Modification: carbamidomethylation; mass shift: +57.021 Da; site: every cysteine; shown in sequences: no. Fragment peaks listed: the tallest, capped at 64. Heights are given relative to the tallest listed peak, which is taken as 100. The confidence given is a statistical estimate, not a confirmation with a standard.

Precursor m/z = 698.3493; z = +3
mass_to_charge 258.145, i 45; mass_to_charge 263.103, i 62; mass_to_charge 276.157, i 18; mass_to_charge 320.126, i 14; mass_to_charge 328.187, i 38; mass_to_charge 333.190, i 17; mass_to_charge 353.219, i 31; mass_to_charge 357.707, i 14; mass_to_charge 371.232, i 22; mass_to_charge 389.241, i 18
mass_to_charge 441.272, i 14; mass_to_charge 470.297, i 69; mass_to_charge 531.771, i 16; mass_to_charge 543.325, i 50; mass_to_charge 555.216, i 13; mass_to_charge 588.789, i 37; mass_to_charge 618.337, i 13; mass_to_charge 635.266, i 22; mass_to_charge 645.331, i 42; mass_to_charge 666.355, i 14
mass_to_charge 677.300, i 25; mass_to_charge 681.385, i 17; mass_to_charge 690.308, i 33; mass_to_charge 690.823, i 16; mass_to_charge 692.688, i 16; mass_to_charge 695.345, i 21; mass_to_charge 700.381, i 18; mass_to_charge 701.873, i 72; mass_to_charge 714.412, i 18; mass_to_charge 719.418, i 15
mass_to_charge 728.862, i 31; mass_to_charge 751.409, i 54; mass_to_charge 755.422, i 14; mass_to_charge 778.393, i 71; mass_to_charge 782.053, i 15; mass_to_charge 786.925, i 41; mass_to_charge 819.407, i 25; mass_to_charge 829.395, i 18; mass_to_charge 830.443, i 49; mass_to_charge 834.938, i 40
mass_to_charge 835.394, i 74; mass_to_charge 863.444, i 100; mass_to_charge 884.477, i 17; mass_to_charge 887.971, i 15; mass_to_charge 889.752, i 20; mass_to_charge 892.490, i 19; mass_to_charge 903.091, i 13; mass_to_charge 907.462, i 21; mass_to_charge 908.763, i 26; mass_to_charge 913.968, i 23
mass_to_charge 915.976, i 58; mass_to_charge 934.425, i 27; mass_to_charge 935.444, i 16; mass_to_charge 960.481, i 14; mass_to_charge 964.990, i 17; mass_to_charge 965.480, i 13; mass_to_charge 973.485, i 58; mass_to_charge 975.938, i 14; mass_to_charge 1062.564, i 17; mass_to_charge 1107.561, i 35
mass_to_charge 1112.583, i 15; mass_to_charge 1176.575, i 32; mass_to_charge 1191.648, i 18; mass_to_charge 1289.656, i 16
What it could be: {"FDGNSAVLINKDM(+15.99)EPIGTR": "secure"}
PTMs: oxidation on M13
Calculated mass: 2092.0259 Da
Precursor error: +0.1 ppm
Backbone bonds with an ion: 14 of 18
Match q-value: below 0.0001
Source protein: Large ribosomal subunit protein uL14 (rplN, Q1D765)
Position in protein: 79-97
Taxon: Myxococcus xanthus
Neutral mass: 2092.026 Da
Annotation:
258.145  internal SAV
263.103  b2+
320.126  b3+
333.190  y3+
371.232  internal SAVL
531.771  y9++
543.325  y5+
588.789  y10++
645.331  y11++
701.873  y12++
751.409  y13++
786.925  y14++
819.407  y7+
830.443  y15++
907.462  y17-NH3++
915.976  y17++
934.425  y8+
973.485  y18++
1176.575  y10+
1289.656  y11+

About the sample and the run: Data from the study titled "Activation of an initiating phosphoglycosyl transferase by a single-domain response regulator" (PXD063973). The sample was sourced from Myxococcus xanthus DK 1622. Experimental condition: strain: DK1622 background; material: cells. Peptides were produced with trypsin as the protease. Which instrument and fragmentation? Orbitrap Exploris 480 and HCD.